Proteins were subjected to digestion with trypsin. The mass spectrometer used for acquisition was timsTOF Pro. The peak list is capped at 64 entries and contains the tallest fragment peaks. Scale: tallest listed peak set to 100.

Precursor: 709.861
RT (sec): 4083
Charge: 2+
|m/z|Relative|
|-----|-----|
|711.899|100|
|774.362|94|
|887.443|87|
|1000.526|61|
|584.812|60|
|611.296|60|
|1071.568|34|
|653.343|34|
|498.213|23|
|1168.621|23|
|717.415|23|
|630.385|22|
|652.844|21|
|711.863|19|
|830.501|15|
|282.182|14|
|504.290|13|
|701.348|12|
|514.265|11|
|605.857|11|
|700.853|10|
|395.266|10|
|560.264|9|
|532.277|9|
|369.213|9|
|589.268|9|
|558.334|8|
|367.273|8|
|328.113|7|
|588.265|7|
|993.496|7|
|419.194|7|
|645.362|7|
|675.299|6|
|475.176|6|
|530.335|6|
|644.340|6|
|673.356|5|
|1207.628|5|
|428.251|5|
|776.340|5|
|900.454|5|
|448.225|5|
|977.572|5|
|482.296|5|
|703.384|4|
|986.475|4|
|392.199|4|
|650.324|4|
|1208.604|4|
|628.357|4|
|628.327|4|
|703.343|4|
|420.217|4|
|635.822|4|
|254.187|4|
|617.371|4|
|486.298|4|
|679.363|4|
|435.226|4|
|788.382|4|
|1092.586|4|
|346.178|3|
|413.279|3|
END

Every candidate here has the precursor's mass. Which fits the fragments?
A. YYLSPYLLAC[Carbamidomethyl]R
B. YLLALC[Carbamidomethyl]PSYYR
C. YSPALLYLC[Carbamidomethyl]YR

C, YSPALLYLC[Carbamidomethyl]YR. b and y ions with a match: 3 for A, 1 for B and 12 for C.

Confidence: firm
Interpreted peaks:
774.362	y5
887.443	y6
1000.526	y7
584.812	y9 2+
611.296	y4
1071.568	y8
498.213	y3
1168.621	y9
282.182	int(PAL)
701.348	p-NH3 2+
514.265	b5-H2O
700.853	p-H2O 2+
395.266	int(PALL)
532.277	b5
369.213	int(SPAL)
419.194	b4
645.362	b6
628.327	y10 2+